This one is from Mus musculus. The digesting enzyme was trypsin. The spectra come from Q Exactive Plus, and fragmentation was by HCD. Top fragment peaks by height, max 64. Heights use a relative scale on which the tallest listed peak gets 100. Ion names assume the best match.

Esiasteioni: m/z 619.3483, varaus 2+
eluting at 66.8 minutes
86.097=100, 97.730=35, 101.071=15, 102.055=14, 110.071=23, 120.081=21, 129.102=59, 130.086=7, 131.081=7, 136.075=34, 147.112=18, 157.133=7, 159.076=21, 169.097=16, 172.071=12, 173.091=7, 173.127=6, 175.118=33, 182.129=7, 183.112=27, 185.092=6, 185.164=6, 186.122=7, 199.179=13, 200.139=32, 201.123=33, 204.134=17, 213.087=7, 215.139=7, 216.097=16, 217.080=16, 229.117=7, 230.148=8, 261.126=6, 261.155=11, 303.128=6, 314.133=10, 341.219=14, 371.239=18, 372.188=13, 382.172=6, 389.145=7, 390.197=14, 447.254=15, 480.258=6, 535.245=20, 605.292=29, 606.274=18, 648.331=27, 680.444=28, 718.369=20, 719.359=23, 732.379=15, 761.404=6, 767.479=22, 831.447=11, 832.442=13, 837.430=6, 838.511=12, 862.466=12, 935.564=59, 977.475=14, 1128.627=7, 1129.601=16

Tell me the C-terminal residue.
R = arginine.

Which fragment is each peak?
175.118 -> y(1)+ +R; 371.239 -> y(3)+ +PV; 680.444 -> y(6)+ +PLV; 767.479 -> y(7)+ +S; 838.511 -> y(8)+ +A; 935.564 -> y(9)+ +P; 159.076 -> b(2)+ +SA; 216.097 -> b(3)+ +G; 303.128 -> b(4)+ +S; 382.172 -> b(5)-H2O+; 131.081 -> a(2)+; 86.097 -> immonium L/I

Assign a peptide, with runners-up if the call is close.
1. SAGSPASPLVPVR	firm

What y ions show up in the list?
y1, y3, y6, y7, y8 and y9.

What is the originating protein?
Potassium/sodium hyperpolarization-activated cyclic nucleotide-gated channel 3 (Hcn3, O88705), residues 648 to 660.

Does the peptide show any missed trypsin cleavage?
Zero missed sites.